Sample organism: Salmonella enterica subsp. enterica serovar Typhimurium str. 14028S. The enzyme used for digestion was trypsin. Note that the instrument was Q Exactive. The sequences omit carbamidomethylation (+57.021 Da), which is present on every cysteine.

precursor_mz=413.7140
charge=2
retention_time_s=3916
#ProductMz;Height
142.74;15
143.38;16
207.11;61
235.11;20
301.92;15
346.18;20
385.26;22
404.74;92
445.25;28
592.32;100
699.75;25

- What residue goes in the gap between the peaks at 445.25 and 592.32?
  It works out to 147.07, which fits phenylalanine (F) (residue mass 147.07).

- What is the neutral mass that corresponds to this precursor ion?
  From (m/z − 1.00728) × 2 we get 825.413 Da.

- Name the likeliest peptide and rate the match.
  SFFVGNR
Match confidence: high, 98%

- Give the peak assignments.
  [(592.32, "y5"), (207.11, "a2"), (445.25, "y4"), (235.11, "b2"), (346.18, "y3")]

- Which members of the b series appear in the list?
  b2.

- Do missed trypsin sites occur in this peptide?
  No site was missed.